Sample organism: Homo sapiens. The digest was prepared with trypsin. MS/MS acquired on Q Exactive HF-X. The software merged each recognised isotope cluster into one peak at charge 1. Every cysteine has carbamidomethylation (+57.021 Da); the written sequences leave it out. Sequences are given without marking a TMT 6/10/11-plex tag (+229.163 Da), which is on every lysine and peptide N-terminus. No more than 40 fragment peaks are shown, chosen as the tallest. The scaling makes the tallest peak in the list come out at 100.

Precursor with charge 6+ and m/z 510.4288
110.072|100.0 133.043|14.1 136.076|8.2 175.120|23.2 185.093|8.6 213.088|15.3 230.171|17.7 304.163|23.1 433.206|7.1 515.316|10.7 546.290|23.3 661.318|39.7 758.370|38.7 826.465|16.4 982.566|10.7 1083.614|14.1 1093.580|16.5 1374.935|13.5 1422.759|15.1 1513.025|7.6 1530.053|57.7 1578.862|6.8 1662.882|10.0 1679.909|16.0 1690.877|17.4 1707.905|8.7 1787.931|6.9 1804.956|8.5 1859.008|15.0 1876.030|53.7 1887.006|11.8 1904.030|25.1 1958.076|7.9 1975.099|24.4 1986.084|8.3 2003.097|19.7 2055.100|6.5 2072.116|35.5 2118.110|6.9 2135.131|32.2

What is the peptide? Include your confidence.
ERPVDREPVDREPVVCHPDLEER
Match probability: 99%
Next best: none

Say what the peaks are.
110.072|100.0 [imm H] 133.043|14.1 [imm C(cam)] 136.076|8.2 [n/a] 175.120|23.2 [y1] 185.093|8.6 [internal-PD-CO] 213.088|15.3 [internal-PD] 230.171|17.7 [whole tag] 304.163|23.1 [y2] 433.206|7.1 [y3] 515.316|10.7 [b2] 546.290|23.3 [y4] 661.318|39.7 [y5] 758.370|38.7 [y6] 826.465|16.4 [b5] 982.566|10.7 [b6] 1083.614|14.1 [n/a] 1093.580|16.5 [n/a] 1374.935|13.5 [n/a] 1422.759|15.1 [b10] 1513.025|7.6 [n/a] 1530.053|57.7 [n/a] 1578.862|6.8 [b11] 1662.882|10.0 [n/a] 1679.909|16.0 [a12] 1690.877|17.4 [b12-NH3] 1707.905|8.7 [b12] 1787.931|6.9 [b13-NH3] 1804.956|8.5 [b13] 1859.008|15.0 [n/a] 1876.030|53.7 [a14] 1887.006|11.8 [b14-NH3] 1904.030|25.1 [b14] 1958.076|7.9 [n/a] 1975.099|24.4 [a15] 1986.084|8.3 [b15-NH3] 2003.097|19.7 [b15] 2055.100|6.5 [n/a] 2072.116|35.5 [n/a] 2118.110|6.9 [n/a] 2135.131|32.2 [n/a]

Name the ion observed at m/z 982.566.
m/z 982.566 = b6; the first 6 residues (ERPVDR), charge 1+.